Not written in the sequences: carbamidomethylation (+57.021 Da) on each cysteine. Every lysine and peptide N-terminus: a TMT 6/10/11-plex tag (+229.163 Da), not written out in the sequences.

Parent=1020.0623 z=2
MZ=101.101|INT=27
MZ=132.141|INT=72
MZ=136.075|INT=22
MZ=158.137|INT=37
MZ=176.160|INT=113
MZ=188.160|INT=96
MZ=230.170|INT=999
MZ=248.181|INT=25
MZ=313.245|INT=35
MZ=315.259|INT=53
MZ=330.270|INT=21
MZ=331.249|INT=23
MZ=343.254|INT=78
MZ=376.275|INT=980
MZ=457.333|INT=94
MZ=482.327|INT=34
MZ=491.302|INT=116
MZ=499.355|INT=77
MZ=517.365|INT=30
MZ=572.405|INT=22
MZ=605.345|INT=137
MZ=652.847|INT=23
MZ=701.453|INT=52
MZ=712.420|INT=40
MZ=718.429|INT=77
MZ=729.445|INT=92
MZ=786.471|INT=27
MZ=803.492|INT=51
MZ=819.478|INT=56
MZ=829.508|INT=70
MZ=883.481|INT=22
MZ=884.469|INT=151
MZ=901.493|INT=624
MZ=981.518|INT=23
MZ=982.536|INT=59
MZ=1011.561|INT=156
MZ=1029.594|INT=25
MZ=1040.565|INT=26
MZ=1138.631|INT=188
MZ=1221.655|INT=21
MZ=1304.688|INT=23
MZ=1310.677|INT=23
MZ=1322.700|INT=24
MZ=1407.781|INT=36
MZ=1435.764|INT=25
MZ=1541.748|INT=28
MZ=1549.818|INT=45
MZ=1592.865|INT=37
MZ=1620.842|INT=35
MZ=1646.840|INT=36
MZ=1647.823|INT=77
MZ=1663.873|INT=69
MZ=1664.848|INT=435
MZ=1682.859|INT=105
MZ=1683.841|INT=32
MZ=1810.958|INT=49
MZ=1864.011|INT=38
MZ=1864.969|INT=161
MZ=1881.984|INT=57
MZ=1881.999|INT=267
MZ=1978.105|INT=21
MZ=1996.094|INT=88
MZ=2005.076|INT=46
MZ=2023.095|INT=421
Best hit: LRTEGDGVYTLNDK (99%)
Mods: only the fixed ones | Chemical formula: C83[13C]8H149N21[15N]2O29 | Theoretical neutral mass: 2038.1101 Da | Precursor mass error: -0.0 ppm | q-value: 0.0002 | Precursor neutral mass: 2038.110 Da | Residues the ladder does not order: T3-E4, G7-V8
What each peak is: imm Y 136.075 | tag ion 230.170 | a1 315.259 | b1 343.254 | y1 376.275 | b2-NH3 482.327 | y2 491.302 | b2 499.355 | a3 572.405 | y3 605.345 | a4 701.453 | b4-NH3 712.420 | y4 718.429 | b4 729.445 | b5 786.471 | y5 819.478 | b6-H2O 883.481 | b6-NH3 884.469 | b6 901.493 | y6 982.536 | b8-NH3 1040.565 | y8 1138.631 | y10 1310.677

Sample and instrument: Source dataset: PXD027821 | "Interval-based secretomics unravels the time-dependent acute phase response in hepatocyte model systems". Sample from Homo sapiens. Conditions of this sample: material: secretome (cell culture supernatant). Cleavage enzyme: trypsin. Instrument used: Q Exactive.